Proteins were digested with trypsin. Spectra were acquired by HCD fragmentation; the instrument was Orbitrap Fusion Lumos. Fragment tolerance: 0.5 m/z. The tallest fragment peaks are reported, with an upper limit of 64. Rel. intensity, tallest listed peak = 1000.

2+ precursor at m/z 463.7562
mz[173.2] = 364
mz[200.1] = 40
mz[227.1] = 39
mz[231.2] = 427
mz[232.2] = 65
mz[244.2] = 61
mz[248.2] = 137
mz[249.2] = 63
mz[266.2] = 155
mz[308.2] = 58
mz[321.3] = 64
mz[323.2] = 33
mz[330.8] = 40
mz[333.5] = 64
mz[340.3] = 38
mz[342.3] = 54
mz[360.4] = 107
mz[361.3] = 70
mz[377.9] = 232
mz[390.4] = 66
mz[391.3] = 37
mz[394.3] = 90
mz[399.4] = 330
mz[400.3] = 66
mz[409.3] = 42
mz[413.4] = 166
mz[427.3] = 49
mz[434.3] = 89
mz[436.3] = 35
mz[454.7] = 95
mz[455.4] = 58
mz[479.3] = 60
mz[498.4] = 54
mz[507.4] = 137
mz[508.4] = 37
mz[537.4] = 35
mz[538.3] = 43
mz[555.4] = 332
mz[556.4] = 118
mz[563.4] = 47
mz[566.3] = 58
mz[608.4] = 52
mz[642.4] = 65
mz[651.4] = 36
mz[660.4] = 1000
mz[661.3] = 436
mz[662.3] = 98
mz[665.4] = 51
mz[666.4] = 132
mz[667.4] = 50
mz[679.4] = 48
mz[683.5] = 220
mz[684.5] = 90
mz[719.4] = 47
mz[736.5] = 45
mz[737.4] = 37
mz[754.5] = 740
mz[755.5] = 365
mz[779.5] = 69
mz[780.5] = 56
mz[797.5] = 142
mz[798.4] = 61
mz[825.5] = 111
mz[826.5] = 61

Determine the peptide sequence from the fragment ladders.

A precursor at m/z 463.7562 with charge 2+ means a neutral mass of 925.498 Da.

The y series is read from the C-terminus and starts from water plus a proton (19.018):
y2 248.2: +229.2 = possibly D + N, or K/Q + T
y3 361.3: +113.1 = L/I
y4 498.4: +137.1 = H
y5 555.4: +57.0 = G
y6 683.5: +128.1 = K/Q
y7 754.5: +71.0 = A
y8 825.5: +71.0 = A
Last y -> MH+ (whole peptide): 101.0 = T

The b-ion series, read from the N-terminus, with a start of 1.007 (one proton):
b2 173.2: +172.2 = possibly A + T, or D + G
b3 244.2: +71.0 = A
b? 566.3: +322.1 = residues left unassigned
b? 679.4: +113.1 = L/I
b? 780.5: +101.1 = T
Mass difference, last b ion to MH+ minus H2O: 128.0 = K/Q

For the matched peptide, TAAQGHITK, the calculated mass is 925.498 Da. The ladders do not distinguish L from I or K from Q.

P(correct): 0.99
Peaks accounted for: 173.2 -> b2; 231.2 -> y2-NH3; 244.2 -> b3; 248.2 -> y2; 342.3 -> y6^2; 361.3 -> y3; 377.9 -> y7^2; 413.4 -> y8^2; 454.7 -> parent-H2O^2; 498.4 -> y4; 537.4 -> y5-H2O; 555.4 -> y5; 556.4 -> y5 13C; 566.3 -> b6; 651.4 -> a7; 665.4 -> y6-H2O; 666.4 -> y6-NH3; 667.4 -> y6-NH3 13C; 679.4 -> b7; 683.5 -> y6; 684.5 -> y6 13C; 736.5 -> y7-H2O; 754.5 -> y7; 755.5 -> y7 13C; 780.5 -> b8; 825.5 -> y8; 826.5 -> y8 13C